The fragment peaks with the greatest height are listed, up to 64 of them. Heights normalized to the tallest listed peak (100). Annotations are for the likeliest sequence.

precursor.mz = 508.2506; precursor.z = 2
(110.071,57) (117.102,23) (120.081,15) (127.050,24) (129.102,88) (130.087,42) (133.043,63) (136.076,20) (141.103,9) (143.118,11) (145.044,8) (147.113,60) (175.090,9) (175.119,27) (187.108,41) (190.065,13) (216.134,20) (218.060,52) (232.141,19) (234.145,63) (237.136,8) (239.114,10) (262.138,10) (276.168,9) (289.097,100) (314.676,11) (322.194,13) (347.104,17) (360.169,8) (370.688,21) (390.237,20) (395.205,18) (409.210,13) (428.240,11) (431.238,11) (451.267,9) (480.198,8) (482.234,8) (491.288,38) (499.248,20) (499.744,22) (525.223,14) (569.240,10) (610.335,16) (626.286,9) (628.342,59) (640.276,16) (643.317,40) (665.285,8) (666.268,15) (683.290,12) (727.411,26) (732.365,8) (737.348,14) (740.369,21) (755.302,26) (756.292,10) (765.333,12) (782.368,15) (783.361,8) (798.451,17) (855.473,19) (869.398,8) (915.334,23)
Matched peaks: y1 (147.113), y2 (234.145), y4 (390.237), y5 (491.288), y6 (628.342), y6^2 (314.676), y7 (727.411), y8 (798.451), y9 (855.473), y9^2 (428.240), b2 (218.060), b3 (289.097), b5 (525.223), b7 (683.290), b8 (782.368), b9 (869.398), y1-H2O (129.102), y1-NH3 (130.087), y2-H2O (216.134), y5-H2O^2 (237.136), y6-H2O (610.335), b7-H2O (665.285), a1 (133.043), a2 (190.065), precursor-H2O^2 (499.248), precursor-NH3^2 (499.744), internal VS (187.108), internal HT (239.114), internal VHTG (395.205), imm(H) (110.071)
Possible sequences:
1) C[+57.0215]GAVHTGVSK, 90%
Calculated mass: 1014.4917 Da; Precursor error: -4.9 ppm; Matched intensity: 65%; Backbone bonds with an ion: 9 of 9; Species: Bombyx mori; Residues whose order the peaks leave open: none

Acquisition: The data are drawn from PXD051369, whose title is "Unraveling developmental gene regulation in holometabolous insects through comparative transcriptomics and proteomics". Derived from Bombyx mori. Developmental time course of the silkworm Bombyx mori covering egg, larval, pupal and adult stages, profiled by paired proteomics and 3' RNA-seq from the same whole-animal samples. Five pooled replicates per timepoint were measured by label-free single-shot proteomics to characterise stage-specific protein dynamics and compare them with transcripts and with Drosophila melanogaster. Protease for the digest: trypsin. Data were collected with HCD fragmentation on Orbitrap Exploris 480.